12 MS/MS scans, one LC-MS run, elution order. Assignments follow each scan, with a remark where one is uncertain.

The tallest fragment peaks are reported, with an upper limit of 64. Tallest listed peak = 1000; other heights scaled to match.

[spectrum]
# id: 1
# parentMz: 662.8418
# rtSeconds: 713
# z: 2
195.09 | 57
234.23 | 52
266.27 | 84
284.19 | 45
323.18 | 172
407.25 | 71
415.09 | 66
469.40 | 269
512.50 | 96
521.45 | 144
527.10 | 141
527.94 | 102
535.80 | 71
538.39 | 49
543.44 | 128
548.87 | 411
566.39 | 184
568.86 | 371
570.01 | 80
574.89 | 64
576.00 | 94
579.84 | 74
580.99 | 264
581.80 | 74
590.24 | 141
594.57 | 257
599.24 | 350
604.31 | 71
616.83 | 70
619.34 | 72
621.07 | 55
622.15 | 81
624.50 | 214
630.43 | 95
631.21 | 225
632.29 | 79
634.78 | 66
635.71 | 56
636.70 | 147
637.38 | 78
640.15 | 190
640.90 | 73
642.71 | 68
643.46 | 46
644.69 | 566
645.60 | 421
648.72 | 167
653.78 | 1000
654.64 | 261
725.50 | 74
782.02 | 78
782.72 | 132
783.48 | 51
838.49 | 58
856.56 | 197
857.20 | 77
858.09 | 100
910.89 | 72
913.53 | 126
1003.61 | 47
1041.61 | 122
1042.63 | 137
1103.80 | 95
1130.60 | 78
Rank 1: HGGYKPTDK(cam)HK
Match confidence: 75%
Other candidates: none close
Fragment annotation: 284.19 [y2+], 469.40 [y3+], 1130.60 [y9+], 594.57 [y10++], 195.09 [b2+], 543.44 [b5+], 856.56 [b8+], 1041.61 [b9+], 521.45 [b9++], 266.27 [y2-H2O+], 234.23 [b3-H2O+], 838.49 [b8-H2O+], 653.78 [p-H2O++]

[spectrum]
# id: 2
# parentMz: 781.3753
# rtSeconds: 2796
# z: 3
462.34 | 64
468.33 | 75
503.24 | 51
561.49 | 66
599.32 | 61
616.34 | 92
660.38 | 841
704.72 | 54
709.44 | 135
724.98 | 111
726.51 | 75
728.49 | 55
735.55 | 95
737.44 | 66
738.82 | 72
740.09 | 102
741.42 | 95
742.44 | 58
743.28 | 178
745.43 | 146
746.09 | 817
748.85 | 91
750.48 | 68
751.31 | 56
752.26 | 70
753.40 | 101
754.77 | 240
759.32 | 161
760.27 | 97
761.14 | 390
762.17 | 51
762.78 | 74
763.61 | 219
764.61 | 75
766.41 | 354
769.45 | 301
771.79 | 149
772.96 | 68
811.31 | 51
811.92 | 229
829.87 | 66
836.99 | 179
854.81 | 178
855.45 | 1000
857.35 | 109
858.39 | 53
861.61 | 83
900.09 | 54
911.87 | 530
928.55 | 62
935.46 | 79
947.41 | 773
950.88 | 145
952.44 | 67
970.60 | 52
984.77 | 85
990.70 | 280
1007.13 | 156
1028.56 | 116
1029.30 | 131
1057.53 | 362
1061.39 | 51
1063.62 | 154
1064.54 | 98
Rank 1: unidentified

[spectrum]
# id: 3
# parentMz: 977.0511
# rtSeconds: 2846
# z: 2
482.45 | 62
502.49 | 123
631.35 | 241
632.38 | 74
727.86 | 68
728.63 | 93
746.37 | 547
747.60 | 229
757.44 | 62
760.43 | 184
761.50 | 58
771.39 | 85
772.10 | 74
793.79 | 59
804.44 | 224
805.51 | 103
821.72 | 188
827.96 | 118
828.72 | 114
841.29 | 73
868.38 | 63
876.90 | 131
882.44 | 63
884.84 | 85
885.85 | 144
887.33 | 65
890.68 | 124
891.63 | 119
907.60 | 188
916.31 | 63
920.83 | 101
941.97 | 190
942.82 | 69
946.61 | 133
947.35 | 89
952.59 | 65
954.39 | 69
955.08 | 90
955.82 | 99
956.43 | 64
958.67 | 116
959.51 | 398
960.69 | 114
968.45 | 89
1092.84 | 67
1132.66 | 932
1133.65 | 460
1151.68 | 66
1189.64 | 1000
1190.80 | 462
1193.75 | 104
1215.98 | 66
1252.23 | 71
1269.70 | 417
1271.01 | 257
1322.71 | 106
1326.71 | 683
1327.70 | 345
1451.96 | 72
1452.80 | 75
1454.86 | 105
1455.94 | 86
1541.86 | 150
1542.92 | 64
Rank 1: LANLSK(cam)HPKFEEILTR
Match confidence: 30%
Other candidates: LANLSKH(cam)PKFEEILTR (prob. 25%); LANLSKHPK(cam)FEEILTR (prob. 20%)
Fragment annotation for the leading candidate: 502.49 [y4+], 631.35 [y5+], 760.43 [y6+], 907.60 [y7+], 1132.66 [y9+], 1269.70 [y10+], 1454.86 [y11+], 727.86 [y11++], 1541.86 [y12+], 771.39 [y12++], 827.96 [y13++], 920.83 [y15++], 1193.75 [b10+], 1322.71 [b11+], 1451.96 [b12+], 804.44 [b7-NH3+], 632.38 [y5+ isotope], 761.50 [y6+ isotope], 805.51 [b7-NH3+ isotope], 1133.65 [y9+ isotope], 1452.80 [b12+ isotope], 1455.94 [y11+ isotope], 1542.92 [y12+ isotope]

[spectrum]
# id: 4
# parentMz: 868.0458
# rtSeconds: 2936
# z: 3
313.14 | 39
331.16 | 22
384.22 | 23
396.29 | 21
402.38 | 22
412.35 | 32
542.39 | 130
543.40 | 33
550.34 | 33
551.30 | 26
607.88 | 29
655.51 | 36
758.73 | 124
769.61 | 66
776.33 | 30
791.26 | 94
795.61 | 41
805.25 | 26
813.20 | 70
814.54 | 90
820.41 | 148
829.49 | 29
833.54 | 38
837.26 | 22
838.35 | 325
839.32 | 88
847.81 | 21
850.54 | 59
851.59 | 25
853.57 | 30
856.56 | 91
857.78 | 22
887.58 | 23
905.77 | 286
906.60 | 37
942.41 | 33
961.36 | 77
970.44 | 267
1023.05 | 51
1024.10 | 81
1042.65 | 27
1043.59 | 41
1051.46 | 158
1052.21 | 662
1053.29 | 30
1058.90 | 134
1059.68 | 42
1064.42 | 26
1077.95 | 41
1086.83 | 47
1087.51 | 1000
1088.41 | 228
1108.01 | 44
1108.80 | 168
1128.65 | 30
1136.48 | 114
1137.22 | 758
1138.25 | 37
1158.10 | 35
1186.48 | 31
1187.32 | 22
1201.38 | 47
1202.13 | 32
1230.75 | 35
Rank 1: GSSVVAYEGQSWHDYC(cam)FHC(cam)K(cam)K
Match confidence: 10%
Other candidates: GSSVVAYEGQSWHDYC(cam)FH(cam)C(cam)KK (prob. 10%); GSSVVAYEGQSWH(cam)DYC(cam)FHC(cam)KK (prob. 5%); GSSVVAYEGQSWHD(cam)YC(cam)FHC(cam)KK (prob. 5%)
Fragment annotation for the leading candidate: 776.33 [y5+], 769.61 [y10++], 542.39 [y11+++], 905.77 [y13++], 1051.46 [y15++], 791.26 [y18+++], 820.41 [y19+++], 331.16 [b4+], 850.54 [b9+], 313.14 [b4-H2O+], 851.59 [b9+ isotope]

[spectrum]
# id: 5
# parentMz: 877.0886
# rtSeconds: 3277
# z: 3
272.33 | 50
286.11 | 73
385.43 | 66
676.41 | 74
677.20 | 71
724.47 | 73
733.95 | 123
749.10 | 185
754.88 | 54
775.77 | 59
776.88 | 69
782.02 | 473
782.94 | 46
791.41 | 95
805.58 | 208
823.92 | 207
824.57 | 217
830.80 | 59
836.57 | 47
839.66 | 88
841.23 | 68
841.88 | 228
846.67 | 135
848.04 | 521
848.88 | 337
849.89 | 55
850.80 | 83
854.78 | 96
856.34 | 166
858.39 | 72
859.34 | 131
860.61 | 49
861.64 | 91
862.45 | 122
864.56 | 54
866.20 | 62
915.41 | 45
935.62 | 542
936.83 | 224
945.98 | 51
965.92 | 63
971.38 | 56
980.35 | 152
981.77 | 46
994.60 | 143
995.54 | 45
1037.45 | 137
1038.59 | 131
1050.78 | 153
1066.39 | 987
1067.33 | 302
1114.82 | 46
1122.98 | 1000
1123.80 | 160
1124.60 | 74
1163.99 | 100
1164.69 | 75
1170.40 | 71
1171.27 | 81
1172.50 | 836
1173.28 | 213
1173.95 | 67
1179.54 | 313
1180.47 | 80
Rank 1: TDLNHENLK(cam)GGDDLDPNYVLSSR
Match confidence: 10%
Other candidates: (cam)-TDLNHENLKGGDDLDPNYVLSSR (prob. 10%); TDLNH(cam)ENLKGGDDLDPNYVLSSR (prob. 5%); TDLNHENLKGGD(cam)DLDPNYVLSSR (prob. 5%)
Fragment annotation for the leading candidate: 724.47 [y6+], 935.62 [y8+], 1050.78 [y9+], 1163.99 [y10+], 824.57 [b7+], 1122.98 [b9+], 1179.54 [b10+], 676.41 [b12++], 733.95 [b13++], 848.04 [b15++], 1123.80 [b9+ isotope], 1180.47 [b10+ isotope]

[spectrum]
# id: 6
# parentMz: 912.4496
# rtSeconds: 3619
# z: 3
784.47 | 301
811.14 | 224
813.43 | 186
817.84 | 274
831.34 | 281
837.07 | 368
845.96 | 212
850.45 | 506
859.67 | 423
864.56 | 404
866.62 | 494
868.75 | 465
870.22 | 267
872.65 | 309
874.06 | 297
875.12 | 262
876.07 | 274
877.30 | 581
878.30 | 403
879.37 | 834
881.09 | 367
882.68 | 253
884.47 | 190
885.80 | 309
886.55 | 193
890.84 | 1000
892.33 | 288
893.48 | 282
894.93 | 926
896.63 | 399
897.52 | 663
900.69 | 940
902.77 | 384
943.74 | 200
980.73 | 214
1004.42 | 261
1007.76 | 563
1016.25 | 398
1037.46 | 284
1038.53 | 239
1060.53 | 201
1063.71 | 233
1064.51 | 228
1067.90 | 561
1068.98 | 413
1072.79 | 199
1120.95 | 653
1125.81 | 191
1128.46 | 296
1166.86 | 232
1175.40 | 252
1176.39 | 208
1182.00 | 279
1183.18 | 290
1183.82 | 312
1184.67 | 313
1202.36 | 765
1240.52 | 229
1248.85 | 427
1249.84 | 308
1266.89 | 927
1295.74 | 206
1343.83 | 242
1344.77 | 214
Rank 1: VREVFGSGTAC(cam)Q(deam)VC(cam)PVHQILYEGK
Match confidence: 70%
Other candidates: VREVFGSGTAC(cam)QVC(cam)PVHQ(deam)ILYEGK (prob. 10%)
Fragment annotation for the leading candidate: 850.45 [y7+], 1183.82 [y10+], 1343.83 [y11+], 866.62 [y14++], 1240.52 [y22++], 1004.42 [b10+], 1007.76 [b18++], 1120.95 [b20++], 1202.36 [b21++], 1266.89 [b22++], 943.74 [b17++ or y16-H2O++], 1344.77 [y11+ isotope]

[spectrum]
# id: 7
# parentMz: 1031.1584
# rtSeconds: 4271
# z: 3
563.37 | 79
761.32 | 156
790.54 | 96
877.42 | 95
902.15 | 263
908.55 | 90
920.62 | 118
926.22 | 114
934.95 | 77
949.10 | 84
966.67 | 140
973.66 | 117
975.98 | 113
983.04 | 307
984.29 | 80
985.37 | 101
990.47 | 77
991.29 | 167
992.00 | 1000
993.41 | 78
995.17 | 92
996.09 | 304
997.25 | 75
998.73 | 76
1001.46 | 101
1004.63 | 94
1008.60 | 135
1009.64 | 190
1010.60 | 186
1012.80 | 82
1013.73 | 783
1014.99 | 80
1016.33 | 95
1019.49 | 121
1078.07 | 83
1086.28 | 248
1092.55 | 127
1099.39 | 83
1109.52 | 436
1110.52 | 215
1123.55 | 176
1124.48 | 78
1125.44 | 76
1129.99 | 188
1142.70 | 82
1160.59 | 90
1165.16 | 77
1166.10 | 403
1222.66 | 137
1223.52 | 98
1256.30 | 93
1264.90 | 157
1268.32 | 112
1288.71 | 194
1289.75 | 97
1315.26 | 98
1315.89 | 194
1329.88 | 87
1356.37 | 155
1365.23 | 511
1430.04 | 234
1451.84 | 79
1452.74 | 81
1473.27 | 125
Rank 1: VITNQYNSPTGLYSSEN(deam)ISNFNNAVESK
Match confidence: 40%
Other candidates: VITNQYNSPTGLYSSENISN(deam)FNNAVESK (prob. 15%); VITNQYN(deam)SPTGLYSSENISNFNNAVESK (prob. 5%); VITN(deam)QYNSPTGLYSSENISNFNNAVESK (prob. 5%)
Fragment annotation for the leading candidate: 761.32 [y7+], 908.55 [y8+], 1109.52 [y10+], 1222.66 [y11+], 1129.99 [y21++], 920.62 [b8+], 1288.71 [b12+], 1451.84 [b13+], 992.00 [b18++], 1166.10 [b21++], 1315.89 [b24++], 1365.23 [b25++], 1430.04 [b26++], 1473.27 [b27++], 983.04 [b18-H2O++], 1356.37 [b25-H2O++], 1092.55 [b20++ or y10-NH3+], 1110.52 [y10+ isotope], 1223.52 [y11+ isotope], 1289.75 [b12+ isotope], 1452.74 [b13+ isotope]

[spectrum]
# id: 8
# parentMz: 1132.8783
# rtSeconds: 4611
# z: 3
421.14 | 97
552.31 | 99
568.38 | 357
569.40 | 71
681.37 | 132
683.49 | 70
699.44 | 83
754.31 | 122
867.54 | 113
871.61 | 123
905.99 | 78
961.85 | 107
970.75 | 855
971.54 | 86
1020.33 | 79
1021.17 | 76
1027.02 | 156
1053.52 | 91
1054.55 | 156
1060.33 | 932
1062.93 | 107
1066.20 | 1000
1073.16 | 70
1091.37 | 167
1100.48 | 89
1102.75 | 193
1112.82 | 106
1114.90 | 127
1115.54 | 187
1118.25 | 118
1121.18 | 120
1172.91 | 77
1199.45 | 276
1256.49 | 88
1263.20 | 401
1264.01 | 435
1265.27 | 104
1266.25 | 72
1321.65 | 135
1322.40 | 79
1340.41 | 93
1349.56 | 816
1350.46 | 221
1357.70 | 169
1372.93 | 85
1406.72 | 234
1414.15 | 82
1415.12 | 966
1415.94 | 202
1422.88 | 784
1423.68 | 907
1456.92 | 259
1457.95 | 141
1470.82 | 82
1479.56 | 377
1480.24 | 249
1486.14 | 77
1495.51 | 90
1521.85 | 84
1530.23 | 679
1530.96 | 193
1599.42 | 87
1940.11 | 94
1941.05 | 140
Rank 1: SLHTLFGDKLC(cam)AIPNLREN(deam)YGELADC(cam)C(cam)TK
Match confidence: 60%
Other candidates: SLHTLFGDKLC(cam)AIPN(deam)LRENYGELADC(cam)C(cam)TK (prob. 30%)
Fragment annotation for the leading candidate: 568.38 [y4+], 754.31 [y6+], 867.54 [y7+], 1053.52 [y9+], 1941.05 [y16+], 970.75 [y16++], 1062.93 [y18++], 1264.01 [y21++], 1349.56 [y23++], 1422.88 [y24++], 1479.56 [y25++], 1530.23 [y26++], 1066.20 [y27+++], 552.31 [b5+], 699.44 [b6+], 871.61 [b8+], 1112.82 [b10+], 1456.92 [b13+], 1091.37 [b19++], 1172.91 [b20++], 1357.70 [b24++], 1415.12 [b25++], 1495.51 [b26++], 1414.15 [y24-H2O++], 1470.82 [y25-H2O++], 421.14 [b4-H2O+], 681.37 [b6-H2O+], 1486.14 [b26-H2O++], 1199.45 [y20++ or y10-NH3+], 569.40 [y4+ isotope], 1457.95 [b13+ isotope]

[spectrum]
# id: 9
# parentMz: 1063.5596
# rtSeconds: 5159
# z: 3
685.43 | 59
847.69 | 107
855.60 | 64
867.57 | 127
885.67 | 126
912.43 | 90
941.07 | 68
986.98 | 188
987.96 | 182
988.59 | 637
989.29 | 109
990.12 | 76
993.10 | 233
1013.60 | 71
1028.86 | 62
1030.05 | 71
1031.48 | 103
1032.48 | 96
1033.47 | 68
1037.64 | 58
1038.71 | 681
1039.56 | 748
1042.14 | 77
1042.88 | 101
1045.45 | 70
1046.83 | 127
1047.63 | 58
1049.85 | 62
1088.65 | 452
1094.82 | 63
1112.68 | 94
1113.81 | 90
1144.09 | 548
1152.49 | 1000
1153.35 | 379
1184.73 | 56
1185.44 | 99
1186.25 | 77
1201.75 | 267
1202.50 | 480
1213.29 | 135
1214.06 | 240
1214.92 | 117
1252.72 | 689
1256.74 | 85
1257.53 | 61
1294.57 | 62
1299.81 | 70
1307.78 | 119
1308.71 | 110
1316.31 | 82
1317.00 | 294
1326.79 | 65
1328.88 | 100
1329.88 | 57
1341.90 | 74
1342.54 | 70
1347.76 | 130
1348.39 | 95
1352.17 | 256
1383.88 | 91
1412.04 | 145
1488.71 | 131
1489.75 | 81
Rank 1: IVSGEAQTVQVTPEN(deam)LQDFVGKPVFTVER
Match confidence: 55%
Other candidates: IVSGEAQTVQVTPENLQ(deam)DFVGKPVFTVER (prob. 25%)
Fragment annotation for the leading candidate: 847.69 [y7+], 988.59 [y17++], 1088.65 [y19++], 1152.49 [y20++], 1202.50 [y21++], 1252.72 [y22++], 1317.00 [y23++], 1352.17 [y24++], 1488.71 [y27++], 993.10 [y27+++], 685.43 [b7+], 885.67 [b9+], 1013.60 [b10+], 1112.68 [b11+], 867.57 [b9-H2O+], 1094.82 [b11-H2O+]

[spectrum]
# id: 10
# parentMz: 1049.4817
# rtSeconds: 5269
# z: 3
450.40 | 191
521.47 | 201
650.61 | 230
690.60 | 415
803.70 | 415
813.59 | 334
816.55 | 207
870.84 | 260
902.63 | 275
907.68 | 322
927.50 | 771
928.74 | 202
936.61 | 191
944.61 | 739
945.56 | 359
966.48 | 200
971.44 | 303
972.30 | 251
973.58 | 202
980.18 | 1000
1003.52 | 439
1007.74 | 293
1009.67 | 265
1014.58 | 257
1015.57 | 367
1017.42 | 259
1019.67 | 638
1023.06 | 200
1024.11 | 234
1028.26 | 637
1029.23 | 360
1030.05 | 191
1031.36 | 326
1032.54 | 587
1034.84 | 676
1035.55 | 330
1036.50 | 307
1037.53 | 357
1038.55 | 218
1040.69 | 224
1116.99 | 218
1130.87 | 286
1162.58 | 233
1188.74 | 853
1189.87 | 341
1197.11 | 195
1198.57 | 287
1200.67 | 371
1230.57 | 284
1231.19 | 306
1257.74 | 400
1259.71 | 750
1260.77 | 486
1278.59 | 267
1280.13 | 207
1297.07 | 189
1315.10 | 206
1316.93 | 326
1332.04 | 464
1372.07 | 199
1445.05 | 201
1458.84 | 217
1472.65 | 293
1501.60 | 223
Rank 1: not identified

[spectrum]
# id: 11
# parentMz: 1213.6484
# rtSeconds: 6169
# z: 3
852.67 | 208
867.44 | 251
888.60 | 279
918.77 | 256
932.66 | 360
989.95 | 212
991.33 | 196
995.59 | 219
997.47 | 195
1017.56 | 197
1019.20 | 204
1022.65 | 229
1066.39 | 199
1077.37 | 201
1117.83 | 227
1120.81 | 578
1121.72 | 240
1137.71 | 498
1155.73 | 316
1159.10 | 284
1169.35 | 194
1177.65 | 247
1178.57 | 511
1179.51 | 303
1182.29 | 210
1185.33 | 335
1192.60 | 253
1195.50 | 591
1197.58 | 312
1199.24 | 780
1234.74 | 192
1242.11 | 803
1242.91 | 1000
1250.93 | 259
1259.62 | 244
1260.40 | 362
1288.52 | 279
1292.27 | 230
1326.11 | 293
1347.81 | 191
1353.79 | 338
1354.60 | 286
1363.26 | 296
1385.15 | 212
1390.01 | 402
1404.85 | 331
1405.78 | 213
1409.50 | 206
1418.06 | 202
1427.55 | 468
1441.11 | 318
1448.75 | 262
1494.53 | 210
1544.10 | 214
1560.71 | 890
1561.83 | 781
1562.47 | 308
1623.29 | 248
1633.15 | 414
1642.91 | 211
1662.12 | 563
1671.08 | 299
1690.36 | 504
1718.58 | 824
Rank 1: LIASVADDEAAVPNNK(cm)ITVVGVGQVGMAC(cam)AISILGK
Match confidence: 35%
Other candidates: none close
Fragment annotation: 932.66 [y9+], 1120.81 [y11+], 1347.81 [y13+], 1404.85 [y14+], 1242.91 [y24++], 1292.27 [y25++], 1363.26 [y27++], 1155.73 [b12+], 1260.40 [b25++], 1390.01 [b28++], 1662.12 [b33++], 1718.58 [b34++], 1234.74 [b13-H2O+], 1121.72 [y11+ isotope], 1405.78 [y14+ isotope]

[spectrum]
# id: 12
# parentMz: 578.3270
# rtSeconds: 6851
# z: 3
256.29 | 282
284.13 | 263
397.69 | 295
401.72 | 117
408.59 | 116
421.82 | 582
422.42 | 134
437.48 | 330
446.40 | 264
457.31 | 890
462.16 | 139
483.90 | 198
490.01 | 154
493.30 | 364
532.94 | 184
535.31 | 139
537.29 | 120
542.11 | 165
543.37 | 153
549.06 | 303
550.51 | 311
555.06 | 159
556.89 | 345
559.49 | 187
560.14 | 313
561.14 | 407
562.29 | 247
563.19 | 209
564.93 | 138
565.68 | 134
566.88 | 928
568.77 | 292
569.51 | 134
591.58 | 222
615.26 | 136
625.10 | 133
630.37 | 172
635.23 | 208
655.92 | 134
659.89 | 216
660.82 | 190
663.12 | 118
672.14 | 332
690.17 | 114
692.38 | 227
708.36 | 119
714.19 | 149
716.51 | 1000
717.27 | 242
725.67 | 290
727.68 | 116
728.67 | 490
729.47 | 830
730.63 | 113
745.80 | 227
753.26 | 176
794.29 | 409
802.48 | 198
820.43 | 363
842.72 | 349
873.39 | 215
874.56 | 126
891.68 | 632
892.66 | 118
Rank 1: (cam)-ILLANFLAQTEALMK
Match confidence: 60%
Other candidates: none close
Fragment annotation: 591.58 [y5+], 692.38 [y6+], 820.43 [y7+], 891.68 [y8+], 446.40 [y8++], 725.67 [y13++], 729.47 [b6+], 842.72 [b7+], 421.82 [b7++], 457.31 [b8++], 672.14 [b12++], 728.67 [b13++], 794.29 [b14++], 256.29 [a2+], 730.63 [b6+ isotope], 892.66 [y8+ isotope]

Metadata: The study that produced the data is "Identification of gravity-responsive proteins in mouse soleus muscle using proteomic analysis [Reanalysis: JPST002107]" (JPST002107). Species: Mus musculus. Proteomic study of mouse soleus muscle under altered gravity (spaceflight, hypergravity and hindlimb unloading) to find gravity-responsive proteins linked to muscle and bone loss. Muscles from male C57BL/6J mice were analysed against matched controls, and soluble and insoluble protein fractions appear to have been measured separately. Proteolysis: trypsin. MS instrument: LTQ Orbitrap Elite | fragmentation: CID. Expect fragment mass errors of up to 0.5 m/z.